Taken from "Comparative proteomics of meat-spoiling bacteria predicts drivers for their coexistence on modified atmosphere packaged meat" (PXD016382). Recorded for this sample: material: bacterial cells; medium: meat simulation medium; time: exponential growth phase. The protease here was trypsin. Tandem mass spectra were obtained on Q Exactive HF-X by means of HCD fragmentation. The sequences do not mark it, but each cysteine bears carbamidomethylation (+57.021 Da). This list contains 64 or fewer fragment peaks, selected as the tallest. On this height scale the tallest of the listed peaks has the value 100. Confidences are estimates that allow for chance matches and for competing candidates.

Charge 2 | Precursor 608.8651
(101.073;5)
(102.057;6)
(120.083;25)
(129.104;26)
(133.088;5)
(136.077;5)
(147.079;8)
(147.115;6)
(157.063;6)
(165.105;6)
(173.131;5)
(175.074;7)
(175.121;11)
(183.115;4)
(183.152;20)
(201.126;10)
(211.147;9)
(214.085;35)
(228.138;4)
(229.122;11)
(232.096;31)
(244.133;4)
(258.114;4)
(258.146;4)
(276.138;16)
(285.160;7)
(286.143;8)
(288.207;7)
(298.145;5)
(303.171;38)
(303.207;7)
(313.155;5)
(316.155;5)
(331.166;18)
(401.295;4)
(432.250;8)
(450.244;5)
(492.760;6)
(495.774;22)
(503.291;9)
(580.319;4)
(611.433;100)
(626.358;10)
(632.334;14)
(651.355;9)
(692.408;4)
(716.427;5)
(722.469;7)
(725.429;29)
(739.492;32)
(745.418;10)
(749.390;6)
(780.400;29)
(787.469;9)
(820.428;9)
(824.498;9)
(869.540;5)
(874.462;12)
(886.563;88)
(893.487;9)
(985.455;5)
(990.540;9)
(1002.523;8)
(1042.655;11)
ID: SSGVFQPIILR [99%]
Modified residues: none | Theoretical neutral mass: 1215.6976 Da | Bond coverage: 8 of 10
Peak identities:
175.121: y1
288.207: y2
401.295: y3
611.433: y5
739.492: y6
886.563: y7
1042.655: y9
175.074: b2
232.096: b3
331.166: b4
722.469: y6-NH3
869.540: y7-NH3
157.063: b2-H2O
214.085: b3-H2O
313.155: b4-H2O
147.079: a2
303.171: a4
183.152: int. PI-CO
211.147: int. PI
244.133: int. SGV
276.138: int. FQ
101.073: imm(Q)
120.083: imm(F)
Likely also present: KPIADTVVQEIEAEGVK/3 at m/z 609.34, with y1 147.115, y3 303.207, y4 432.250, y5 503.291, b6 626.358, y6 632.334, b7 725.429, y7 745.418, b8 824.498, y8 874.462, y9 1002.523